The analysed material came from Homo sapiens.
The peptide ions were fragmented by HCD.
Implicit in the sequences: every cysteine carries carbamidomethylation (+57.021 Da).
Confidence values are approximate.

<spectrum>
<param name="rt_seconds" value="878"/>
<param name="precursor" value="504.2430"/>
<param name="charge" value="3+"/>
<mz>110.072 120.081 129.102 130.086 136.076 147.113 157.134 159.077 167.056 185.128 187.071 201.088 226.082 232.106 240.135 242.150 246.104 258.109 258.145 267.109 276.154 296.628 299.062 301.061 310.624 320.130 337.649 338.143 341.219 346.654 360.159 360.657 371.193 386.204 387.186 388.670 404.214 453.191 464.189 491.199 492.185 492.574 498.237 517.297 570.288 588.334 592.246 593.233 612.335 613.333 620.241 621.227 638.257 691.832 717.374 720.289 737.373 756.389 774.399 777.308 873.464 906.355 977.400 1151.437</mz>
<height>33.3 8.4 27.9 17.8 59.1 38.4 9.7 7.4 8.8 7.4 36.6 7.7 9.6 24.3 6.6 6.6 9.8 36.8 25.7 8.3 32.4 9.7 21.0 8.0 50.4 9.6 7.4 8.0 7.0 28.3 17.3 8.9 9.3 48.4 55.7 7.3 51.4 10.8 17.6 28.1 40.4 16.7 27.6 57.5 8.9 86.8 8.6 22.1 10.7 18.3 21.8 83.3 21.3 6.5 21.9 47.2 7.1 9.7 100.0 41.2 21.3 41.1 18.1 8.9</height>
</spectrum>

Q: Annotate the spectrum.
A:
immonium H: 110.072
y_1-H2O: 129.102
y_1-NH3: 130.086
y_1: 147.113
int(AI-CO): 157.134
int(GE-CO): 159.077
int(AI): 185.128
int(GE): 187.071
int(EA): 201.088
b_2-NH3: 226.082
int(IQ): 242.150
b_4-H2O²⁺: 246.104
int(QE): 258.109
y_2-H2O: 258.145
int(EH): 267.109
y_2: 276.154
b_5-H2O²⁺: 310.624
b_6-H2O²⁺: 360.159
int(IQE): 371.193
y_3-H2O: 386.204
y_3-NH3: 387.186
b_7-H2O²⁺: 388.670
y_3: 404.214
b_8-H2O²⁺: 453.191
b_4-H2O: 491.199
b_4-NH3: 492.185
parent-H2O³⁺: 498.237
y_4: 517.297
y_10²⁺: 570.288
y_5: 588.334
b_5-H2O: 620.241
b_5-NH3: 621.227
b_5: 638.257
y_12²⁺: 691.832
y_6: 717.374
b_6-NH3: 720.289
y_7-H2O: 756.389
y_7: 774.399
b_7-NH3: 777.308
y_8: 873.464
b_8-NH3: 906.355
b_9-NH3: 977.400

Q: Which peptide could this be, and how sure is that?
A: QNEHEVGEAIQEK
Posterior probability: 99%

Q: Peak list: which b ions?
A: b5.

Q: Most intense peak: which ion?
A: It is y_7 at m/z 774.399: the last 7 residues (GEAIQEK), charge 1+.

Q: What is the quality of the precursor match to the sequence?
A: Error in ppm: +0.8 (calculated m/z 504.2426).

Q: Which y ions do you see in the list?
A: y1, y2, y3, y4, y5, y6, y7, y8, y10 and y12.